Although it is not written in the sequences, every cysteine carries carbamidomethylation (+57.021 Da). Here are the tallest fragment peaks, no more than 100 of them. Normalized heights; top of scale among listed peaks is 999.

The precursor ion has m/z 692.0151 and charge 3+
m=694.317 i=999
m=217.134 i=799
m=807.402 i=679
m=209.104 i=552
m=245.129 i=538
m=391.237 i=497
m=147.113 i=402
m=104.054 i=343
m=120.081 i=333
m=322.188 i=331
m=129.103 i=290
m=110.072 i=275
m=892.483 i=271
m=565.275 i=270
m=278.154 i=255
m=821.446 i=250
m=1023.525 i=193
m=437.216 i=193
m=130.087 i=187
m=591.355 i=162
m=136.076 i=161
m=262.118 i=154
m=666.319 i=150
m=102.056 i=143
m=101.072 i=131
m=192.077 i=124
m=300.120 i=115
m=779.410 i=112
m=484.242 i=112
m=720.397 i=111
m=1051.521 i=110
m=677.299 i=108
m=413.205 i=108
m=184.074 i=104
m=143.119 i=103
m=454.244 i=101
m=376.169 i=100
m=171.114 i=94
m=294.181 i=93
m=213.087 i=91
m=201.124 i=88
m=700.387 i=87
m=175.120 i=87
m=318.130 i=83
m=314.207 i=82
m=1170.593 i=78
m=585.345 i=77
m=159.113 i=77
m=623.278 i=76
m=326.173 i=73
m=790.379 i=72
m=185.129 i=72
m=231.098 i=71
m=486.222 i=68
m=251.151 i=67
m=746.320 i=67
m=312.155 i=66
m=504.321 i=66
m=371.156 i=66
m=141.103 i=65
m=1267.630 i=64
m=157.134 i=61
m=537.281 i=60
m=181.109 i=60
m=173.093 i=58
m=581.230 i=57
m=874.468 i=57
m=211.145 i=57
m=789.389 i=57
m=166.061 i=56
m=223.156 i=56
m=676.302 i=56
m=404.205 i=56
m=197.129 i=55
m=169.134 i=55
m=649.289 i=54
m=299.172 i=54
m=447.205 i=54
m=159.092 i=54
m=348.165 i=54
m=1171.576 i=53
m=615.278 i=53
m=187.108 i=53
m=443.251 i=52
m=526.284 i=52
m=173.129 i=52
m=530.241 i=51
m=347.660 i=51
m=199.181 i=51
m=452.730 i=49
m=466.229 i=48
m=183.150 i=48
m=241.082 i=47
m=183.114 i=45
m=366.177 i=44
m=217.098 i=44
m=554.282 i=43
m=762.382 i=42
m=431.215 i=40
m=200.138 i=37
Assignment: AHIDQELPFMATESILMK
Est. probability: 0.99
Theoretical neutral mass: 2073.0275 Da | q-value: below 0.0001 | From protein: Adenylosuccinate lyase (ad-4, Q7SBI4) | Position in protein: 367-384 | Organism: Neurospora crassa | Measured neutral mass: 2073.023 Da
Peaks accounted for:
694.317 → b6
217.134 → int(PF-CO)
807.402 → b7
209.104 → b2
245.129 → int(PF)
391.237 → y3
147.113 → y1
104.054 → imm M
120.081 → imm F
322.188 → b3
129.103 → y1-H2O
110.072 → imm H
892.483 → y8
565.275 → b5
278.154 → y2
821.446 → y7
1023.525 → y9
437.216 → b4
130.087 → y1-NH3
591.355 → y5
666.319 → a6
102.056 → imm E
101.072 → imm Q
300.120 → int(TES-H2O)
779.410 → a7
720.397 → y6
1051.521 → b9
677.299 → int(PFMATE)
376.169 → int(PFM)
213.087 → int(TE-H2O)
201.124 → int(SI)
318.130 → int(TES)
314.207 → int(SIL)
1170.593 → y10
790.379 → b7-NH3
231.098 → int(TE)
486.222 → int(IDQE)
251.151 → int(HI)
504.321 → y4
537.281 → a5
181.109 → a2
173.093 → int(AT)
874.468 → y8-H2O
211.145 → int(LP)
789.389 → b7-H2O
223.156 → int(HI-CO)
676.302 → b6-H2O
404.205 → b7^2+
447.205 → int(PFMA)
443.251 → int(ESIL)
173.129 → int(SI-CO)
347.660 → b6^2+
452.730 → b8^2+
183.150 → int(LP-CO)
183.114 → int(SI-H2O)
366.177 → int(HID)
431.215 → int(TESI)

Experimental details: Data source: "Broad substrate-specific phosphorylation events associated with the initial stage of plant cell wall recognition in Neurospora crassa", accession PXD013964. Sample species: Neurospora crassa. Experimental condition: strain: FGSC 2489; genotype: wild type; medium: Vogel's salts, pre-grown on 2% sucrose; treatment: cellobiose; dose: 0.5%; time: 2 minute. Proteolysis: trypsin. Source instrument: Q Exactive.